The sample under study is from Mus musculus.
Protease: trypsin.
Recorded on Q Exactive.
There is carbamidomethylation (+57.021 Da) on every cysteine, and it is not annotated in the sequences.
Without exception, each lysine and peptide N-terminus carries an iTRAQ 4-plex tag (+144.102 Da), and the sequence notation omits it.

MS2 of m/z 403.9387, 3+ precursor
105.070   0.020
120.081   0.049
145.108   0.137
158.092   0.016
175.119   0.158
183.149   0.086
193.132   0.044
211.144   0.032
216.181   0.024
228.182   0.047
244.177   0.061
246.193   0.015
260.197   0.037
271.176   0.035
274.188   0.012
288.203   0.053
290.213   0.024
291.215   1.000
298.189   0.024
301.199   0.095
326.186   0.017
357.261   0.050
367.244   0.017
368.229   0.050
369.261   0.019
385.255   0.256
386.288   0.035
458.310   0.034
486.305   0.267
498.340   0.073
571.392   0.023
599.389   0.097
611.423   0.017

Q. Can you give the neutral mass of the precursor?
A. 1208.794 Da, obtained as 3 × (m/z − 1.00728).

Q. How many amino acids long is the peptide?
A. Its length is 9 residues.

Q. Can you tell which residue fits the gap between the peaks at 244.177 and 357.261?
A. It works out to 113.084, which fits leucine or isoleucine (L/I) (residue mass 113.084).

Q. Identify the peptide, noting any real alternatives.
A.
1. VLELLLPIR 99%

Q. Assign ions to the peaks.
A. 145.108 = cleaved tag, 158.092 = y1-NH3, 175.119 = y1, 183.149 = internal LP-CO, 193.132 = y3^2, 211.144 = internal LP, 216.181 = a1, 244.177 = b1, 271.176 = y2-NH3, 288.203 = y2, 357.261 = b2, 367.244 = y3-H2O, 368.229 = y3-NH3, 385.255 = y3, 458.310 = a3, 486.305 = b3, 498.340 = y4, 571.392 = a4, 599.389 = b4, 611.423 = y5